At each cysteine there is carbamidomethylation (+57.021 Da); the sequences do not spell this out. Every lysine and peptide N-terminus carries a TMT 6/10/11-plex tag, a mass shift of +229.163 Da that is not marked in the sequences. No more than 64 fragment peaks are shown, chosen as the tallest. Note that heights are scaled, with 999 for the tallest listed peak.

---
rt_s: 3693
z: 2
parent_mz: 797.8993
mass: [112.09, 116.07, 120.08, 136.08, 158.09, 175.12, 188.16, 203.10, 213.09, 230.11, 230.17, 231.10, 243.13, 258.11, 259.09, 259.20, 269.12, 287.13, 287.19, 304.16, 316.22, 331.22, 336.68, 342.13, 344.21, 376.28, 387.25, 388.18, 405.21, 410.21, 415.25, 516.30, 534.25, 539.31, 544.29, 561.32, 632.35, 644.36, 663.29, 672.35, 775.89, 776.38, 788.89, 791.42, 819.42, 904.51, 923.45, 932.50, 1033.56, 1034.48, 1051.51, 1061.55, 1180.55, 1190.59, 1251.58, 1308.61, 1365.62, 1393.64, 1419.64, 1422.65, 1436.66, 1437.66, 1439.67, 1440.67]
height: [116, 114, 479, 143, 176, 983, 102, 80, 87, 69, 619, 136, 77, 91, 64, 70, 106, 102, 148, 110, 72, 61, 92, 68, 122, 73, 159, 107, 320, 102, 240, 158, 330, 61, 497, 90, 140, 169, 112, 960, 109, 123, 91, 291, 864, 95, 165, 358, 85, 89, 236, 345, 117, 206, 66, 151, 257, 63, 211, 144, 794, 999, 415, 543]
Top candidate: GGAEQFLEETER [almost certain, 99%]
Mods: only the fixed ones
Matched intensity: 67%
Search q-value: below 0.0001
Protein match: T-complex protein 1 subunit eta (CCT7, Q9VHL2)
Protein positions: 375-386
Organism: Drosophila melanogaster
Precursor neutral mass: 1593.784 Da
Interpreted peaks: 112.09 (imm. R-NH3), 120.08 (imm. F), 158.09 (y1-NH3), 175.12 (y1), 203.10 (internal ET-CO), 213.09 (internal ET-H2O), 230.11 (internal EQ-CO), 230.17 (tag ion), 231.10 (internal ET), 243.13 (internal LE), 258.11 (internal EQ), 259.09 (internal EE), 259.20 (a1), 287.13 (y2-NH3), 287.19 (b1), 304.16 (y2), 316.22 (a2), 344.21 (b2), 387.25 (a3), 388.18 (y3-NH3), 405.21 (y3), 415.25 (b3), 516.30 (a4), 534.25 (y4), 544.29 (b4), 644.36 (a5), 663.29 (y5), 672.35 (b5), 776.38 (y6), 788.89 (prec-H2O^2+), 791.42 (a6), 819.42 (b6), 904.51 (a7), 923.45 (y7), 932.50 (b7), 1034.48 (y8-NH3), 1051.51 (y8), 1061.55 (b8), 1180.55 (y9), 1190.59 (b9), 1251.58 (y10), 1308.61 (y11)

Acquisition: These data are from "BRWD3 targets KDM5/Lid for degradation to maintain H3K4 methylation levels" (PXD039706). The sample is from Drosophila melanogaster. Experimental condition: material: embryos; time: 18-24 h after egg laying; extract: anti-HA immunoprecipitation; mixed conditions: BRWD3-HA IP and Oregon-R control IP, 3 replicates each. Digestion enzyme: trypsin. The measurements used Orbitrap Fusion as the mass spectrometer and HCD for fragmentation.